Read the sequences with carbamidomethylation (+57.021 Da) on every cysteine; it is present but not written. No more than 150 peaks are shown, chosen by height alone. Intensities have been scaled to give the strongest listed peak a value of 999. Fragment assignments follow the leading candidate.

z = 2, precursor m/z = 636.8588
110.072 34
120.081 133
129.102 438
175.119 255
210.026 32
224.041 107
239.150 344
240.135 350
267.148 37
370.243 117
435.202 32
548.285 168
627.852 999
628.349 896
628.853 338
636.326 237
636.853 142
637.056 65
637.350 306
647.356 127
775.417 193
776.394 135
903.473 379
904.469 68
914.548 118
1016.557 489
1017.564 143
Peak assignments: 175.119 (y1 +R); 435.202 (y3 +ME); 548.285 (y4 +L); 647.356 (y5 +V); 775.417 (y6 +Q); 903.473 (y7 +Q); 1016.557 (y8 +I); 370.243 (b3 +QKI); 239.150 (b2-H2O); 240.135 (b2-NH3); 627.852 (precursor-H2O²⁺); 628.349 (precursor-H2O²⁺ 13C); 628.853 (precursor-H2O²⁺ 13C2); 904.469 (y7 13C); 1017.564 (y8 13C)
Proposed sequence: QKIQQVLMER - secure, 99%
Modifications: none; Elemental formula: C54H97N17O16S; Matched intensity: 73%; Bond coverage: 7 of 9; Order not fixed by the main ion series: Q1-K2, M8-E9

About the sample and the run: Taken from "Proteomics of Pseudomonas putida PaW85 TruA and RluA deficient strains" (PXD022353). The biological source of the sample is Pseudomonas putida KT2440. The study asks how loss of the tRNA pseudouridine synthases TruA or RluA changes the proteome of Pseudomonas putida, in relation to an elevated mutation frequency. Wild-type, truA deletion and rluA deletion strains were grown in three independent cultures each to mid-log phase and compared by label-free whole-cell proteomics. Experimental condition: strain: PaW85 (KT2440 isogenic); material: whole cells; genotype: truA deletion; medium: M9 glucose + casamino acids; time: mid-log phase. Enzyme: trypsin. Source instrument: LTQ Orbitrap XL.